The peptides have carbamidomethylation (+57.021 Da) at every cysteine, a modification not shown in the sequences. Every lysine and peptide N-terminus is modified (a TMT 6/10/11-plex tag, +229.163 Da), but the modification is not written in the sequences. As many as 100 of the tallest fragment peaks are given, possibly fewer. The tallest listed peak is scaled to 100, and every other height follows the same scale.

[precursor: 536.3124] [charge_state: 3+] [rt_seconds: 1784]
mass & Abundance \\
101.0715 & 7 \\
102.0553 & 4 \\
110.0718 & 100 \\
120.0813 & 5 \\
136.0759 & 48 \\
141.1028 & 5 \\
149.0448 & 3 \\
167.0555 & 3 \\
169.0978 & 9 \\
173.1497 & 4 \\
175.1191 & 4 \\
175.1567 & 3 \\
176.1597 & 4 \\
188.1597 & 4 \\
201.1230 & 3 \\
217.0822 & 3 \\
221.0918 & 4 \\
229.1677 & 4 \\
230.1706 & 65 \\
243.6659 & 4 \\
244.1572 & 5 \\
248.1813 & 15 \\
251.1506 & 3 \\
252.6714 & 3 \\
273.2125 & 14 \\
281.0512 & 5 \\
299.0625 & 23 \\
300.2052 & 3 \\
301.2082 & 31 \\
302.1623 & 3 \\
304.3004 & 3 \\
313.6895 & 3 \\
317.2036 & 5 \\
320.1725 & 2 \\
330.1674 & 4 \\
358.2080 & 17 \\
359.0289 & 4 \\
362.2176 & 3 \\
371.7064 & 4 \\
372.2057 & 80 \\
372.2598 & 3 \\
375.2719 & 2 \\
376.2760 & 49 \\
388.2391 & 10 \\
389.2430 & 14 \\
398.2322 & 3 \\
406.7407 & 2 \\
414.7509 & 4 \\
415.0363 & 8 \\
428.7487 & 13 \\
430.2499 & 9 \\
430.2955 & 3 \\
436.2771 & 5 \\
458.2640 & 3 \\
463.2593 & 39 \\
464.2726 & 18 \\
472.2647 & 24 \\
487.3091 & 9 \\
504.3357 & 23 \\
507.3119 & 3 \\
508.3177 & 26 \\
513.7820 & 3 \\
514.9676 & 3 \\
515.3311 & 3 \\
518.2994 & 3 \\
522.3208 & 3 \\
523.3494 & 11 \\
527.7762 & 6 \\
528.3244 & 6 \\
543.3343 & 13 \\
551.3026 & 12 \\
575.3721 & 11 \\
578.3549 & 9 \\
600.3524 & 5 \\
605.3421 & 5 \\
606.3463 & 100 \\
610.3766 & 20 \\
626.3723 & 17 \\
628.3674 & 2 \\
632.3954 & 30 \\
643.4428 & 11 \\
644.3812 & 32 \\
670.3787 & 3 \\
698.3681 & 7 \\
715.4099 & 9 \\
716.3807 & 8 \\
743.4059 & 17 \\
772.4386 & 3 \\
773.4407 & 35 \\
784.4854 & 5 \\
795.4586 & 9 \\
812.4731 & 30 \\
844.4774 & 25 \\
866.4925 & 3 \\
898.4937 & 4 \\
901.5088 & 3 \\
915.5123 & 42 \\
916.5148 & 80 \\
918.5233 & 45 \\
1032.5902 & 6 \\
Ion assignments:
y1 +K	376.2760
y2 +Q	504.3357
y2²⁺	252.6714
y3 +A	575.3721
y4 +G	632.3954
y5 +Y	795.4586
y5²⁺	398.2322
y6 +A	866.4925
b1 +A	301.2082
b2 +E	430.2499
b3 +I	543.3343
b4 +T	644.3812
b6 +PA	812.4731
y2-NH3	487.3091
y2-NH3²⁺	244.1572
b4-H2O	626.3723
a1	273.2125
imm Q	101.0715
imm E	102.0553
imm Y	136.0759
intact tag	230.1706
Sequence: AEITPAYGAQK
Probability: 0.99
Modifications: only the fixed ones
Formula: C67[13C]8H121N15[15N]2O21
Calculated monoisotopic mass: 1605.9132 Da
Mass error: +1.3 ppm
Matched intensity: 29%
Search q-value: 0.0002
Protein match: Growth hormone-inducible transmembrane protein (Ghitm, Q5XIA8)
Residues: 303-313
Organism: Rattus norvegicus
Neutral mass: 1605.915 Da

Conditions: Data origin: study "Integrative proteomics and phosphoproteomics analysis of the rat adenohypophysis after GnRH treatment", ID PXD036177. Organism: Rattus norvegicus. Recorded for this sample: material: adenohypophysis; multiplexed conditions: negative control and GnRH (gonadorelin) treated. The enzyme used for digestion was trypsin. Data were collected with HCD fragmentation on Q Exactive HF.